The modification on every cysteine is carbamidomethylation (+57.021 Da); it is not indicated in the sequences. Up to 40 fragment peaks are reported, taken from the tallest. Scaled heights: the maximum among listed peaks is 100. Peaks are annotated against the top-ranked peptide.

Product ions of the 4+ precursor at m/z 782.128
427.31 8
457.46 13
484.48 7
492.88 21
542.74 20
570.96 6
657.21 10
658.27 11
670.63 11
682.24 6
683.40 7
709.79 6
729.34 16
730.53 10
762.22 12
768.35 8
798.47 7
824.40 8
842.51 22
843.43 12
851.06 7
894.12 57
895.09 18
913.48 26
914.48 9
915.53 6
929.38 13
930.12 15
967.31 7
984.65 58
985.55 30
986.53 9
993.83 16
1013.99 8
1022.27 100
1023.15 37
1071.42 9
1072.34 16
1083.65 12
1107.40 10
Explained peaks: 894.12 -> y15^2, 929.38 -> y16^2, 1022.27 -> y18^2, 1071.42 -> y19^2, 1107.40 -> y20^2, 762.22 -> y21^3, 658.27 -> b5, 729.34 -> b6, 842.51 -> b7, 913.48 -> b8, 457.46 -> b8^2, 1083.65 -> b10, 570.96 -> b11^2, 824.40 -> b7-H2O, 984.65 -> b9 or y17-H2O^2, 993.83 -> y17^2 or b27^3, 730.53 -> b6 13C, 843.43 -> b7 13C, 914.48 -> b8 13C
Top candidate: WDGWIALAAVGQASEEELDAELDRDHTK
Reliability: 0.90
Other contenders: n/a
Modifications: none
Calculated monoisotopic mass: 3124.4738 Da
Bonds covered: 9 of 27
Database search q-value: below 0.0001
Neutral mass: 3124.483 Da

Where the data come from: The sample was sourced from Cutibacterium granulosum DSM 20700. Proteins were subjected to digestion with trypsin. Mass spectrometer Orbitrap Fusion Lumos, fragmentation CID. Fragment masses are of low resolution, good to about 0.5 m/z.